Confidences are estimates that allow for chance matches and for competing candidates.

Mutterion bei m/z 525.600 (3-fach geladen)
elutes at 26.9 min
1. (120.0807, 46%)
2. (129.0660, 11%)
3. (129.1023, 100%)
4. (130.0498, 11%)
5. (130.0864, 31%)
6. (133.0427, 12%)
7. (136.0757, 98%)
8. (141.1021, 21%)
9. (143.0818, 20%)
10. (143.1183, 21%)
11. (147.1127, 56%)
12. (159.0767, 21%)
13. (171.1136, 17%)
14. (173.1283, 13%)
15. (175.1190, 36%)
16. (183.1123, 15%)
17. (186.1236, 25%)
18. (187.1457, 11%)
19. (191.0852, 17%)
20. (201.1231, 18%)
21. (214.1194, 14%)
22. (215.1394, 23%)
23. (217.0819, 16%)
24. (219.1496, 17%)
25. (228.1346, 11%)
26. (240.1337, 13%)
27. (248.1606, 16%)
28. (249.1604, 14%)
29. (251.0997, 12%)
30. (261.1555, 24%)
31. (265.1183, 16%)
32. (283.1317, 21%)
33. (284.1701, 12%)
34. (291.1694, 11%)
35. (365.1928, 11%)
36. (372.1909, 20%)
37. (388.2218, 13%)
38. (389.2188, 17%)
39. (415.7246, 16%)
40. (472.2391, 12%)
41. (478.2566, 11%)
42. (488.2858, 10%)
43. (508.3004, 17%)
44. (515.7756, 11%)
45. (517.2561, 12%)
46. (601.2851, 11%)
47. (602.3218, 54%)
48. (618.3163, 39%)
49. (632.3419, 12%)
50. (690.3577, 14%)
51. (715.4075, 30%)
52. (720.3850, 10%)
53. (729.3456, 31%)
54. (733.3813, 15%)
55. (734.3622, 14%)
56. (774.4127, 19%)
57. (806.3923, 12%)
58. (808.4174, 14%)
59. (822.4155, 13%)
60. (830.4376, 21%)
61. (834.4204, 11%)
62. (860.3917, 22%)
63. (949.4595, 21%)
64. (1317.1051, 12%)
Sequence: KEVDEQMINVQNK
Assignment confidence: 0.50
Alternative assignments: KEVDEQMLNVQNK (confidence 0.50)
The I/L forms fit the peaks equally well.
Neutral mass: 1573.778 Da
Ion assignments (best match): y1 +K 147.1127, y2 +N 261.1555, y3 +Q 389.2188, y4 +V 488.2858, y5 +N 602.3218, y6 +I 715.4075, b4 472.2391, b5 +E 601.2851, b6 +Q 729.3456, b7 +M 860.3917, y1-H2O 129.1023, y1-NH3 130.0864, y3-NH3 372.1909, b2-H2O 240.1337

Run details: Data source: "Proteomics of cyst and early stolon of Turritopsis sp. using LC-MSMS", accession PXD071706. The sample: organism: Turritopsis sp; material: cyst; treatment: mechanical injury. The proteins were cleaved with trypsin. MS/MS on LTQ Orbitrap, fragmentation by HCD.